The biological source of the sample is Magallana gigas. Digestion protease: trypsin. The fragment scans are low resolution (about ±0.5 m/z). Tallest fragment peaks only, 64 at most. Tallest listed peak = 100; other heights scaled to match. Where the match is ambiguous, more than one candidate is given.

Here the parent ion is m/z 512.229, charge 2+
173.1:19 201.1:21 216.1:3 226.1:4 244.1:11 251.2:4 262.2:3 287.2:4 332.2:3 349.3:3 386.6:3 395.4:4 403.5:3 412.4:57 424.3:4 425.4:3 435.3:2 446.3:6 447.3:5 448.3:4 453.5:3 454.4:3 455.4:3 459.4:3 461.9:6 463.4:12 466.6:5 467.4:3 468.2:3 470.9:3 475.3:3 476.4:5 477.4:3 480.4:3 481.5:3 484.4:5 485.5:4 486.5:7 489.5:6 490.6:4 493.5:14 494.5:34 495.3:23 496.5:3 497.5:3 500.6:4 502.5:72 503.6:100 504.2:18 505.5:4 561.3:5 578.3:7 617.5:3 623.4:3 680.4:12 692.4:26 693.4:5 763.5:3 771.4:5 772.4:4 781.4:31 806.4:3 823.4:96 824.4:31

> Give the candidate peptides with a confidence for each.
{"TVMNDNSSR": "confident, 99%"}

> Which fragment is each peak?
262.2: y2
349.3: y3
463.4: y4
578.3: y5
692.4: y6
823.4: y7
412.4: y7(2+)
201.1: b2
244.1: y2-H2O
806.4: y7-NH3
173.1: a2
503.6: prec-H2O(2+)
693.4: y6 13C
824.4: y7 13C

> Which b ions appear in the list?
b2.

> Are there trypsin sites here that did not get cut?
It has none.